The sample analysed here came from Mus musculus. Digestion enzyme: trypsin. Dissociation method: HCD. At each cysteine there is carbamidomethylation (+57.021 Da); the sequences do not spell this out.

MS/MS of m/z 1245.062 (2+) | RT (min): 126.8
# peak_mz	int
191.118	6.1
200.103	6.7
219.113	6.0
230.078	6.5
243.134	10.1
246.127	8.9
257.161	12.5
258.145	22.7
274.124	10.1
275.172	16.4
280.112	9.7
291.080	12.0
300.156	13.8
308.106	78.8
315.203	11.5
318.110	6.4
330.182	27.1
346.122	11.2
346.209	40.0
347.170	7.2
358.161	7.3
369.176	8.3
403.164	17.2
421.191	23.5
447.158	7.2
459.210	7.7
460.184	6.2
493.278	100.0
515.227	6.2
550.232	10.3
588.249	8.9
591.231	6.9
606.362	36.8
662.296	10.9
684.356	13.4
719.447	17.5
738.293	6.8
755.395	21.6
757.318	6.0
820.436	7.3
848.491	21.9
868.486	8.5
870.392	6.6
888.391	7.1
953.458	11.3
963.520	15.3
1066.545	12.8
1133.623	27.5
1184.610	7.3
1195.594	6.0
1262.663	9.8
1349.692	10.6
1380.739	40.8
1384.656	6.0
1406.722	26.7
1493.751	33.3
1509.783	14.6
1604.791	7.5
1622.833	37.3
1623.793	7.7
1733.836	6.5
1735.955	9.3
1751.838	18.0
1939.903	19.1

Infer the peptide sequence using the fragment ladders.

The 2+ precursor at m/z 1245.062 corresponds to a neutral mass of 2488.109 Da.

Reading the y ions from the C-terminus, with water plus a proton (19.018) as the start:
y2 275.172: +256.154 = a gap (could be K + Q, in either order)
y3 346.209: +71.037 = A
y4 493.278: +147.069 = F
y5 606.362: +113.084 = L/I
y6 719.447: +113.085 = L/I
y7 848.491: +129.044 = E
y8 963.520: +115.029 = D
y10 1133.623: +170.103 = a gap (could be A + V, or G + L/I, in either order)
y11 1262.663: +129.040 = E
y12 1349.692: +87.029 = S
y13 1406.722: +57.030 = G
y14 1493.751: +87.029 = S
y16 1751.838: +258.087 = maybe E + E
y18 1939.903: +188.065 = a gap (could be G + M, or S + T, in either order)
The last y ion falls 549.21 short of MH+, which corresponds to an open gap

b-ion series, N-terminus onward, starting at 1.007 (a proton):
b2 308.106: +307.099 = a gap (could be C(+57.02) + F, in either order)
b3 421.191: +113.085 = L/I
b4 550.232: +129.041 = E
b6 738.293: +188.061 = a gap (could be G + M, or S + T, in either order)

Sequence with mass gaps: [307.099]LE[188.061][258.087]SGSE[170.103]DELLFA[256.154]. Each L may be isoleucine.

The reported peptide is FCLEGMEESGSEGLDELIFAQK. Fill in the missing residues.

- FC(cam): calculated 307.099, observed 307.099
- GM: calculated 188.062, observed 188.061
- EE: calculated 258.085, observed 258.087
- GL: calculated 170.106, observed 170.103
- QK: calculated 256.154, observed 256.154
The peptide's calculated mass is 2488.114 Da.

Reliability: 0.99
What each peak is: 493.278 y4, 308.106 b2, 346.209 y3, 606.362 y5, 1493.751 y14, 1133.623 y10, 1406.722 y13, 421.191 b3, 258.145 y2-NH3, 848.491 y7, 1939.903 y18, 1751.838 y16, 719.447 y6, 403.164 int CLE, 275.172 y2, 963.520 y8, 300.156 int LEG, 257.161 y2-H2O, 346.122 int EES, 1349.692 y12, 550.232 b4, 243.134 int LE, 274.124 int CL, 1262.663 y11, 280.112 a2, 246.127 int CL-CO, 1604.791 y15-H2O, 358.161 int LDE, 447.158 int EGME, 347.170 int FAQ, 738.293 b6, 200.103 int AQ, 1733.836 y16-H2O, 318.110 int EGM, 460.184 int CLEG, 191.118 int FA-CO, 219.113 int FA